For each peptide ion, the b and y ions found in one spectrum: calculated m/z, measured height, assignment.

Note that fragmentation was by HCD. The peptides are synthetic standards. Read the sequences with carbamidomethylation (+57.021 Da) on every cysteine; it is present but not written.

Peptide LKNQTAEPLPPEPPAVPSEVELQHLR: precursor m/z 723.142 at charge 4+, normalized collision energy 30
175.119	7	y1
213.135	1	y3 2+
242.186	5	b2
288.203	5	y2
333.706	2	y5 2+
393.211	4	b7 2+
398.227	2	y6 2+
425.262	10	y3
441.738	8	b8 2+
447.761	7	y7 2+
484.288	7	b4
512.283	1	y8 2+
524.623	19	y14 3+
546.806	2	b10 2+
553.320	15	y4
555.799	1	y9 2+
585.336	1	b5
599.988	2	y16 3+
604.325	32	y10 2+
632.339	98	y17 3+
653.859	3	y11 2+
656.373	5	b6
666.405	12	y5
689.378	14	y12 2+
737.904	6	y13 2+
785.415	19	b7
786.431	100	y14 2+
795.447	19	y6
882.468	6	b8
883.461	2	y24 3+
894.516	9	y7
899.478	12	y16 2+
948.005	49	y17 2+
995.552	49	b9
1023.558	4	y8
1110.590	6	y9
1207.643	38	y10
1318.700	3	b12
1474.801	1	y13
1571.854	2	y14

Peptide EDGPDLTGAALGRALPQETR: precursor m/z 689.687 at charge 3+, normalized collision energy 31
175.119	3	y1
245.077	3	b2
276.167	9	y2
302.098	1	b3
315.664	1	y5 2+
514.286	4	y9 2+
570.828	4	y10 2+
606.346	8	y11 2+
627.262	1	b6
630.321	9	y5
641.865	8	y12 2+
670.376	64	y13 2+
720.900	100	y14 2+
743.405	1	y6
777.442	26	y15 2+
814.442	2	y7
834.955	19	y16 2+
883.481	11	y17 2+
911.992	18	y18 2+
969.506	3	y19 2+

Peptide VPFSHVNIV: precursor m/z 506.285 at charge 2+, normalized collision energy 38
118.086	31	y1
197.128	23	b2
231.170	25	y2
284.648	28	b5 2+
334.182	3	b6 2+
391.203	9	b7 2+
431.229	3	b4
456.751	3	y8 2+
568.288	100	b5
581.341	5	y5
667.356	20	b6
668.373	12	y6
781.399	30	b7
815.441	6	y7
894.483	3	b8
912.494	8	y8

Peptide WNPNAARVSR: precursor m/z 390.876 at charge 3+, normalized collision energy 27
175.119	3	y1
259.164	1	y4 2+
262.151	1	y2
294.682	1	y5 2+
301.130	3	b2
330.201	2	y6 2+
361.219	1	y3
387.222	4	y7 2+
435.749	100	y8 2+
492.770	36	y9 2+
498.754	1	b9 2+
588.358	1	y5
659.395	1	y6
773.438	1	y7

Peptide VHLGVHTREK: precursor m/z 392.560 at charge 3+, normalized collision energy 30
147.113	14	y1
237.135	63	b2
335.685	46	y5 2+
407.240	23	b4
413.730	26	y7 2+
470.272	100	y8 2+
533.304	49	y4
538.802	35	y9 2+
670.363	28	y5
826.453	31	y7